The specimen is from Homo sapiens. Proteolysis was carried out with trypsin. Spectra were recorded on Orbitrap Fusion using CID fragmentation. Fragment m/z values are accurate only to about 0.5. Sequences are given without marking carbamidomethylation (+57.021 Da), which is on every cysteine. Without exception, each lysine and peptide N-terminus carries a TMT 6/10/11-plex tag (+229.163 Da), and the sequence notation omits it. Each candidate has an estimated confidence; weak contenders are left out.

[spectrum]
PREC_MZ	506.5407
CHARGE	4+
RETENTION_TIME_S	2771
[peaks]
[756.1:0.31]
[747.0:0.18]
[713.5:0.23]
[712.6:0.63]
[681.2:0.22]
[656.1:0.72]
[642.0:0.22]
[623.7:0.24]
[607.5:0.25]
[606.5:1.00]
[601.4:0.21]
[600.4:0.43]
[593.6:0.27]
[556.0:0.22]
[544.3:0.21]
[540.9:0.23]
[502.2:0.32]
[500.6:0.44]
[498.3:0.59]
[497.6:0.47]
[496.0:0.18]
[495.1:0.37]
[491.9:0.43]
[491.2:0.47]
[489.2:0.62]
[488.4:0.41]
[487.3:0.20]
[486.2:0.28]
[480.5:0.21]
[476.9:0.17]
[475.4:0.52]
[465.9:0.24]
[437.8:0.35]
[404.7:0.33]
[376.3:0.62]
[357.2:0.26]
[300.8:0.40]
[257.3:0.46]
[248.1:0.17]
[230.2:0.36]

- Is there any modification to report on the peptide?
  Modifications to report: none.

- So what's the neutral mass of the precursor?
  Mass (neutral) 2022.134 Da, computed as (m/z − 1.00728) × 4.

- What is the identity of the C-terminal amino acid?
  K, that is, lysine.

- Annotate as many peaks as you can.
  376.3 -> y1 +K; 600.4 -> y3 +SH; 357.2 -> y4++ +L; 681.2 -> y10++; 606.5 -> b10++; 404.7 -> b10+++; 656.1 -> b11++ +V; 437.8 -> b11+++; 712.6 -> b12++ +L; 756.1 -> b13++ +S; 480.5 -> b8-H2O++; 747.0 -> b13-H2O++; 475.4 -> b12+++ or y6++; 489.2 -> b3 or b8++; 502.2 -> precursor-H2O++++; 601.4 -> y3 iso1

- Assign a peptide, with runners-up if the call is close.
  1) SATSSASRPHVLSHK (firm)